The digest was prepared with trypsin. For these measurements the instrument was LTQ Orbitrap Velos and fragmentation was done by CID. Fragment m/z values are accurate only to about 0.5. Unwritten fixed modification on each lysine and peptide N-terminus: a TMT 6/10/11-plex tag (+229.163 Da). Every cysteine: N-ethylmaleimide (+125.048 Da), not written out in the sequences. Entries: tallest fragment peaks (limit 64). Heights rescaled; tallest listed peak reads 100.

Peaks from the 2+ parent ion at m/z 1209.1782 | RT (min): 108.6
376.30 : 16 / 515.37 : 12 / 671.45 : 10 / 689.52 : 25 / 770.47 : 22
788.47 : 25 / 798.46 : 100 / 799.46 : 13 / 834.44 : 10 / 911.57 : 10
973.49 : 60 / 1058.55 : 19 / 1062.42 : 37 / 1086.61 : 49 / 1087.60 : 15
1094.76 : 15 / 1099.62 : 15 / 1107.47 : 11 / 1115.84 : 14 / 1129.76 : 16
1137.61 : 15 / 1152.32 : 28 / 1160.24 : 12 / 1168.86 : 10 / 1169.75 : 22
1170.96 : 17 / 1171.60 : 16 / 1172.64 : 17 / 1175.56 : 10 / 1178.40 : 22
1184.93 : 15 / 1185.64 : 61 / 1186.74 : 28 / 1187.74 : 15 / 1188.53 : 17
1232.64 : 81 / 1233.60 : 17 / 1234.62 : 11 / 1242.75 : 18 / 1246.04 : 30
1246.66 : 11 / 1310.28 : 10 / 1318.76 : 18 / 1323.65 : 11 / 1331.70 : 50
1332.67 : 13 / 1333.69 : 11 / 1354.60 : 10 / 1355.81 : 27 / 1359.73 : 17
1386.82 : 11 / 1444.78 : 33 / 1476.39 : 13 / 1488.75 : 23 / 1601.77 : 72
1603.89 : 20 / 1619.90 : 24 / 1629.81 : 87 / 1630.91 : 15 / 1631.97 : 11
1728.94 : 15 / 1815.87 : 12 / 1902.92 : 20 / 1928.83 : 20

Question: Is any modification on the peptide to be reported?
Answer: The answer is no.

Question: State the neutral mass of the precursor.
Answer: By the relation M = (m/z − 1.00728) × 2, M is 2416.342 Da.

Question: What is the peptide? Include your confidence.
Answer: LTASSVGQIVGLCSEEIK
Confidence in the match: very strong

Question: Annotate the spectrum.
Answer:
- y1, 376.30
- y5, 834.44
- y6, 1062.42
- y7, 1175.56
- y8, 1232.64
- y9, 1331.70
- y10, 1444.78
- y12, 1629.81
- y13, 1728.94
- y14, 1815.87
- y15, 1902.92
- b3, 515.37
- b5, 689.52
- b6, 788.47
- b8, 973.49
- b9, 1086.61
- b10, 1185.64
- b11, 1242.75
- b12, 1355.81
- b16, 1928.83
- b5-H2O, 671.45
- b6-H2O, 770.47
- b9 isotope, 1087.60
- b10 isotope, 1186.74
- y8 isotope, 1233.60
- y9 isotope, 1332.67
- y12 isotope, 1630.91